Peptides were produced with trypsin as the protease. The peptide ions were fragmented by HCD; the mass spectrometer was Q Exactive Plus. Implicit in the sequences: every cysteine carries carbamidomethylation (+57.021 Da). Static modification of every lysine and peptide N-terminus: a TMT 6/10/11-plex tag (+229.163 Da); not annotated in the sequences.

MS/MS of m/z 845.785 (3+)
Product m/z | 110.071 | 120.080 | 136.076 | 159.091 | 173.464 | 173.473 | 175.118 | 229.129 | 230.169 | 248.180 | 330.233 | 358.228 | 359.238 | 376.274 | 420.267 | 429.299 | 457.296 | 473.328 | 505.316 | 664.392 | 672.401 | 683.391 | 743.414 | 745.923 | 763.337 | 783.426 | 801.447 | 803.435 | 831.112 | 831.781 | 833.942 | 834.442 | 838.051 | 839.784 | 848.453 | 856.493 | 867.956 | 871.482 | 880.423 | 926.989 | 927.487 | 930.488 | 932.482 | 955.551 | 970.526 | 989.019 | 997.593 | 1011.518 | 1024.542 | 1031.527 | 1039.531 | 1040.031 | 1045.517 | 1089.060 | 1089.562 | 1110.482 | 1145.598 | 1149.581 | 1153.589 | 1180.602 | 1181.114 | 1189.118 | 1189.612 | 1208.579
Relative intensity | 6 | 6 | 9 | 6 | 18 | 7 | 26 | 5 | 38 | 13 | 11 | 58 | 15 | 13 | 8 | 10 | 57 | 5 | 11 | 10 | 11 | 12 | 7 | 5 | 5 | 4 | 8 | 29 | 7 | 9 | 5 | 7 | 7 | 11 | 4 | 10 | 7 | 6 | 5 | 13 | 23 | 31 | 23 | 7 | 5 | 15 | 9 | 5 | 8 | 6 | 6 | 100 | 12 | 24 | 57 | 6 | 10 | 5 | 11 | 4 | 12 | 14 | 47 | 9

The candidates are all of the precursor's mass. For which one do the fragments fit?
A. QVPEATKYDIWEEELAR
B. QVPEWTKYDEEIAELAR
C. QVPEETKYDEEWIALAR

Select B (QVPEWTKYDEEIAELAR).

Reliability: very strong, 99%
Peak assignments:
136.076,Imm-Y
159.091,Imm-W
175.118,y1
229.129,y2-NH3
230.169,intact tag
330.233,a1
358.228,b1
359.238,y3
429.299,a2
457.296,b2
664.392,b7(2+)
672.401,y6
683.391,b4
745.923,b8(2+)
783.426,y11(2+)
801.447,y7
803.435,b9(2+)
833.942,y12(2+)
834.442,y12(2+) 13C
839.784,precursor-H2O(3+)
867.956,b10(2+)
871.482,internal PEWTK
926.989,y13(2+)
927.487,y13(2+) 13C
930.488,y8
932.482,b11(2+)
970.526,b6
989.019,b12(2+)
1024.542,b13(2+)
1031.527,y15-NH3(2+)
1040.031,y15(2+)
1045.517,y9
1089.060,b14(2+)
1089.562,y16(2+)
1145.598,b15(2+)
1181.114,b16(2+)
1208.579,y10